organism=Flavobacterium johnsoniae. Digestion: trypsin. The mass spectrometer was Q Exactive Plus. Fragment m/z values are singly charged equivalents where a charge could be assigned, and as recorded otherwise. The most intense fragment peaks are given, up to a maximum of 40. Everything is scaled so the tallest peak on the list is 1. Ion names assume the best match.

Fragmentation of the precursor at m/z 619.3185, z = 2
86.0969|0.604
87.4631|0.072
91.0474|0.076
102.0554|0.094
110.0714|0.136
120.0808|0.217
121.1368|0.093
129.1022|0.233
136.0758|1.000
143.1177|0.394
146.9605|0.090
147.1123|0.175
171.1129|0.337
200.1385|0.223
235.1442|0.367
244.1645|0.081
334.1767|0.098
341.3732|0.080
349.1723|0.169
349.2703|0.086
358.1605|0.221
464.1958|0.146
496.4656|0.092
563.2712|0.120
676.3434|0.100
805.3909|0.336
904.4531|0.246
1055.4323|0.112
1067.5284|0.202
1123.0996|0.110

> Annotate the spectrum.
y1 147.1123 | y3 349.1723 | y4 464.1958 | y5 563.2712 | y6 676.3434 | y7 805.3909 | y8 904.4531 | y9 1067.5284 | b2 171.1129 | b3 334.1767 | y1-H2O 129.1022 | a2 143.1177 | imm L/I 86.0969 | imm E 102.0554 | imm Y 136.0758

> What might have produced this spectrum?
1) VAYVELVDDSK	0.99